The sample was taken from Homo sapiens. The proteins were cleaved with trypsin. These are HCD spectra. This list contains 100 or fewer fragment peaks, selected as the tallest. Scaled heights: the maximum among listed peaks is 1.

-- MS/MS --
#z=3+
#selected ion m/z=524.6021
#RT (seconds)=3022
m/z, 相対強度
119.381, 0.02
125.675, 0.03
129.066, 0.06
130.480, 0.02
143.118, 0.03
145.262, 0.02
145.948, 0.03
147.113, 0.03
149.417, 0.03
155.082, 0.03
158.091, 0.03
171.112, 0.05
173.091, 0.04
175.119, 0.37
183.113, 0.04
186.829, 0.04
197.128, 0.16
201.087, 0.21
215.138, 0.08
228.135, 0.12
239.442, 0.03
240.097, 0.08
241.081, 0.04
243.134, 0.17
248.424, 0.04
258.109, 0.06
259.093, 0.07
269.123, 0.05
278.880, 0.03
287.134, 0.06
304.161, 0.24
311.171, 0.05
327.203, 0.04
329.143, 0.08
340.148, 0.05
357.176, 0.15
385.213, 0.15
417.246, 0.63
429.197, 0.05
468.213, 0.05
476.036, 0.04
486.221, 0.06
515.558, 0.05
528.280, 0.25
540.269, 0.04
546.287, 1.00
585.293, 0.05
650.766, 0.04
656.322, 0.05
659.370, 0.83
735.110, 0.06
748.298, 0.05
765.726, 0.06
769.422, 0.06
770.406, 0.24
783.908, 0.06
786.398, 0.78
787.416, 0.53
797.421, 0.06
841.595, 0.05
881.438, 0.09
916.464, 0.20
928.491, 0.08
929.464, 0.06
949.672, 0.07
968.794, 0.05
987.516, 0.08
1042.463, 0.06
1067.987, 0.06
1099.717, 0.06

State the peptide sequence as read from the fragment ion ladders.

Given a precursor m/z of 524.6021 and a charge of 3+, the neutral mass equals 1570.784 Da.

For the y series, read from the C-terminus and start from water plus a proton (19.018):
y1 175.119: +156.101 = R
y2 304.161: +129.042 = E
y3 417.246: +113.085 = L/I
y4 546.287: +129.041 = E
y5 659.370: +113.083 = L/I
y6 787.416: +128.046 = Q
y7 916.464: +129.048 = E
y8 987.516: +71.052 = A
Going from the last y ion to the whole peptide (MH+): 584.28 = residues left unassigned

Stepping through the b ions from the N-terminus, beginning from a proton (1.007):
b 228.135: +227.128 = a gap (could be A + R, or L/I + N, or Q + V, in either order)
b 357.176: +129.041 = a mass that would fit E
b 486.221: +129.045 = E
b 585.293: +99.072 = V
b 656.322: +71.029 = A

That gives [227.128 Da][129.041 Da]EVAEQLELER; these steps do not settle the rest. L is written for L/I.

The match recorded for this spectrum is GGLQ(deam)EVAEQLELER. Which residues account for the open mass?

227.128 = GGL (calculated 227.127)
129.041 = Q(deam) (calculated 129.043)
Whole peptide: calculated 1570.784 Da, measured 1570.784.

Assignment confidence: high
Assignments: 143.118 is internal GL-28, 158.091 is y1-17, 171.112 is internal GL, 173.091 is internal AE-28, 175.119 is y1, 201.087 is internal AE, 215.138 is internal LQ(deam)-28, 228.135 is b3, 240.097 is internal EQ-18, 241.081 is internal Q(deam)E-18, 243.134 is internal LQ(deam), 258.109 is internal EQ, 259.093 is internal Q(deam)E, 287.134 is y2-17, 304.161 is y2, 329.143 is internal AEQ, 340.148 is b4-17, 357.176 is b4, 385.213 is y6-18^2, 417.246 is y3, 429.197 is internal GLQ(deam)E, 468.213 is b5-18, 486.221 is b5, 528.280 is y4-18, 546.287 is y4, 585.293 is b6, 656.322 is b7, 659.370 is y5, 769.422 is y6-18, 770.406 is y6-17, 786.398 is precursor^2, 787.416 is y6, 916.464 is y7, 987.516 is y8